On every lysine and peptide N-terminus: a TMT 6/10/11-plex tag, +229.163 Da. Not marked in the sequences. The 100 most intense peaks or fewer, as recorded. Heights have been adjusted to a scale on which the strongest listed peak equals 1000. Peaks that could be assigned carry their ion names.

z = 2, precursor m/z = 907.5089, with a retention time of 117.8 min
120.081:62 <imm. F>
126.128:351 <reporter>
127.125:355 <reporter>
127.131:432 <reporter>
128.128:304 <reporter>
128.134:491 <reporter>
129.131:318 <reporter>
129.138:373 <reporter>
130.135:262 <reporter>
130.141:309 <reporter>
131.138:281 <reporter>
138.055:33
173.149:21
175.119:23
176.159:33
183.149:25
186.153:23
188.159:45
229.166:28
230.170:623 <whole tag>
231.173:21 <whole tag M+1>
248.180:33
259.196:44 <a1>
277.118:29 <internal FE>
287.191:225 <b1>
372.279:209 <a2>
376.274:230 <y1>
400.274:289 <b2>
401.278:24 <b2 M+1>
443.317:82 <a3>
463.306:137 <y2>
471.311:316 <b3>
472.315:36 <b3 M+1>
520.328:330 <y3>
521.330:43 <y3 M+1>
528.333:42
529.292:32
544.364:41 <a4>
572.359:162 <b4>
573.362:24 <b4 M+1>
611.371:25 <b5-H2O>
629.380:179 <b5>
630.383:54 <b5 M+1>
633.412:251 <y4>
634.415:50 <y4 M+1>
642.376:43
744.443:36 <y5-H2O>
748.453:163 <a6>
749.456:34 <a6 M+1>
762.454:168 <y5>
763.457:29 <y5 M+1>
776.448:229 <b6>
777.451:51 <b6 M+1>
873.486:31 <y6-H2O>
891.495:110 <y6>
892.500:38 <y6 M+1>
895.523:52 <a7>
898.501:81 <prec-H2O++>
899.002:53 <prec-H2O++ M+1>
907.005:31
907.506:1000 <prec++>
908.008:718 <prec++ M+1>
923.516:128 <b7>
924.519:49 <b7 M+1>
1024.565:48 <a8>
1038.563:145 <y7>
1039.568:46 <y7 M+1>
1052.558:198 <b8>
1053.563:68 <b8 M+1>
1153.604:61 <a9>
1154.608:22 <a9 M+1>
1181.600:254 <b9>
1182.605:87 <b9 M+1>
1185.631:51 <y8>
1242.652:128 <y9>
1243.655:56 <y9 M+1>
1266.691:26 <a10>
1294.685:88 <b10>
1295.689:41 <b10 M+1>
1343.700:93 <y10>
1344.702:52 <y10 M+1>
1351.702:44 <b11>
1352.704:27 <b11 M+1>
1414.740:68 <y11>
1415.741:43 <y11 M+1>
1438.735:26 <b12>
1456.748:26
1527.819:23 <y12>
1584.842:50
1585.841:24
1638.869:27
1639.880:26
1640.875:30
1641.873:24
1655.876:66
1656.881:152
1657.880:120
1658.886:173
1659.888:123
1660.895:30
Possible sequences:
  GLATGFFEELGSK - 99%
Modifications: only the fixed ones; Error: +0.3 ppm; Protein match: Protein Turandot A (TotA, Q8IN44); Position in protein: 110-122; Species: Drosophila melanogaster; Residues the ladder does not order: none

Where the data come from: Sample from Drosophila melanogaster. Experimental condition: run type: fraction series; strain: w1118; material: thorax (skeletal muscle), male; mixed conditions: age 1 week and 8 weeks; fraction: 3. The digesting enzyme was trypsin. Fragment spectra were generated by HCD and measured on Orbitrap Fusion.